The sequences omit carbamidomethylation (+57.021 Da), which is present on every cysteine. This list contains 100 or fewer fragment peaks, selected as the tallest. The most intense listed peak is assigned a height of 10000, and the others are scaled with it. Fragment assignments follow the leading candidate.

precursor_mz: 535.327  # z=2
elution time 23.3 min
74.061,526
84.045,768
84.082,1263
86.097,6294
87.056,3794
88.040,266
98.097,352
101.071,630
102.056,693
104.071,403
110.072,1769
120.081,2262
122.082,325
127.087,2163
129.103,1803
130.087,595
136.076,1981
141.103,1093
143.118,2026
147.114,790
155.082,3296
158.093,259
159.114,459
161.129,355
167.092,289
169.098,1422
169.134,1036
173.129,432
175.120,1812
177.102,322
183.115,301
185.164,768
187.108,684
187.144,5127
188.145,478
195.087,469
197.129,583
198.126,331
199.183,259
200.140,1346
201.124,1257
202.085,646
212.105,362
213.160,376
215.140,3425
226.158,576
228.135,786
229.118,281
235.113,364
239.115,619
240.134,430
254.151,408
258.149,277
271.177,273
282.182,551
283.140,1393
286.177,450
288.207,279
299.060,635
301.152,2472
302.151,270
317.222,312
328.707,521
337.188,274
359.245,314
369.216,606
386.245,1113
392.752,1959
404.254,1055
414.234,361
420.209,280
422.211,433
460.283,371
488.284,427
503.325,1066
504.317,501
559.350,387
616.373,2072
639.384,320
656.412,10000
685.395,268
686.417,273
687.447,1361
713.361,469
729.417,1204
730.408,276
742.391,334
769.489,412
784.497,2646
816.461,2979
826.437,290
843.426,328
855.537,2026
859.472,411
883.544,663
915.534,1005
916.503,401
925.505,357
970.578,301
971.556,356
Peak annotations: 656.412 is y6 | 86.097 is immonium L/I | 87.056 is immonium N | 301.152 is b3 | 175.120 is y1 | 169.098 is b2-H2O | 283.140 is b3-H2O | 386.245 is a4 | 187.108 is b2 | 883.544 is y8 | 369.216 is PVTA internal | 74.061 is immonium T | 328.707 is y6(2+) | 159.114 is a2 | 286.177 is TAI internal | 769.489 is y7 | 559.350 is y5 | 460.283 is y4 | 414.234 is b4 | 639.384 is y6-NH3 | 359.245 is y3 | 970.578 is y9 | 288.207 is y2 | 271.177 is y2-NH3 | 158.093 is y1-NH3
Top hit: VSNIPVTAIR - very strong, 99%
Modifications: none
Theoretical neutral mass: 1068.6291 Da
Share of listed intensity explained: 34%
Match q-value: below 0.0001
Source protein: Dimethylglycine dehydrogenase, mitochondrial (DMGDH, Q9UI17)
Residues: 664-673
Precursor neutral mass: 1068.639 Da

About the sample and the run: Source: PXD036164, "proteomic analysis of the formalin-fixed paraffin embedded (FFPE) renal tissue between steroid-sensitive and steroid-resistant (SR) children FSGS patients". Biological source: Homo sapiens. Experimental condition: material: kidney biopsy, formalin-fixed paraffin-embedded; clinical group: focal segmental glomerulosclerosis (children). Proteins were proteolysed with trypsin. Instrument and fragmentation method: Q Exactive HF, HCD.